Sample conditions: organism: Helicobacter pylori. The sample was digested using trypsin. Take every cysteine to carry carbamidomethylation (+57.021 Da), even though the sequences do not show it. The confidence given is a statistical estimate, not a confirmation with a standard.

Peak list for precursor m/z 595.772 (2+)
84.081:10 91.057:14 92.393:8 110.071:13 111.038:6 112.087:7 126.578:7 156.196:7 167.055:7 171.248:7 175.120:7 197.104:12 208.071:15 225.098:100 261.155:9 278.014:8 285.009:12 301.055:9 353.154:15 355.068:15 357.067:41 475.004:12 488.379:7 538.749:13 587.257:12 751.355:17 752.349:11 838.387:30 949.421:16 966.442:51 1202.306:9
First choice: SHQSPMYNAR
Assignment confidence: high, 90%
Chemical formula: C49H75N17O16S | Theoretical neutral mass: 1189.5298 Da | Backbone bonds with an ion: 4 of 9 | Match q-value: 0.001 | Source protein: Replication restart protein PriA (priA, O25149) | Location: 237-246
Identified fragments: imm(H) at 110.071; imm(R-NH3) at 112.087; y1 at 175.120; a2 at 197.104; b2 at 225.098; b3 at 353.154; parent-NH3++ at 587.257; y6 at 751.355; y7 at 838.387; y8-NH3 at 949.421; y8 at 966.442